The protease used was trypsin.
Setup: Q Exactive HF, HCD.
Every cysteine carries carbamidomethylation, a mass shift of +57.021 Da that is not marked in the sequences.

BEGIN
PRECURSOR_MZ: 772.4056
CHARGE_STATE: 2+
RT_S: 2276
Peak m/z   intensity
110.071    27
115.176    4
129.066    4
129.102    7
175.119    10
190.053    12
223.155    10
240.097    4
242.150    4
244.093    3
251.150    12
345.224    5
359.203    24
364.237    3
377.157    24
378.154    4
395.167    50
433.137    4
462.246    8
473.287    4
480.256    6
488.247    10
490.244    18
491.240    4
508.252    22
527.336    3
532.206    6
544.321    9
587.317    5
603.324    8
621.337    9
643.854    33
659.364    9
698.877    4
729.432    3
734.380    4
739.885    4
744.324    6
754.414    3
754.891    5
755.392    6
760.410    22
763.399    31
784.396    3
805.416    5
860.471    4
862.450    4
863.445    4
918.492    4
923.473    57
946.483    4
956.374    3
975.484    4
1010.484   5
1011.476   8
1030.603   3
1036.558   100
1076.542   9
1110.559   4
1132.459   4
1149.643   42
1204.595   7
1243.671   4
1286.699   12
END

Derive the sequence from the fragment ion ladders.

Precursor neutral mass is 1542.797 Da (m/z 772.4056, charge state 2+).

y series, C-terminal end first, starting from the mass of water plus a proton (19.018):
y1 175.119: +156.101 = R
y3 345.224: +170.105 = tentatively A + V, or G + L/I, order unknown
y4 473.287: +128.063 = Q
y5 659.364: +186.077 = W
y6 760.410: +101.046 = T
y7 923.473: +163.063 = Y
y8 1036.558: +113.085 = L/I
y9 1149.643: +113.085 = L/I
y10 1286.699: +137.056 = H
Taking the last y ion from MH+ leaves 257.10 = tentatively A + W, or E + Q, order unknown

The b ions, taken from the N-terminus, build up from a proton (1.007):
b(n) 395.167: +394.160 = residues left unassigned
b(n) 508.252: +113.085 = L/I
b(n) 621.337: +113.085 = L/I
b(n) 784.396: +163.059 = Y

The steps fix (257.10 Da)HLLYTWQ(170.105 Da)R, where a mass stands for residues that they leave open. Mass does not tell L from I, so L stands for either.

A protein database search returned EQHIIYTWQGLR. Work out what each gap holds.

EQ weighs 257.101, for the gap of 257.10.
GL weighs 170.106, for the gap of 170.105.
Its calculated mass is 1542.794 Da, and the precursor gives 1542.797.

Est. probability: 99%
Identified fragments: imm H (110.07), y(1) (175.12), int. HI-28 (223.16), b(2)-18 (240.10), int. HI (251.15), y(3) (345.22), int. HII (364.24), b(3)-18 (377.16), b(3) (395.17), y(4) (473.29), a(4) (480.26), b(4)-18 (490.24), b(4) (508.25), b(5)-18 (603.32), b(5) (621.34), y(10)(2+) (643.85), y(5) (659.36), y(11)-18(2+) (698.88), y(6) (760.41), precursor-18(2+) (763.40), b(6) (784.40), y(7) (923.47), y(8) (1036.56), y(9) (1149.64), y(10) (1286.70)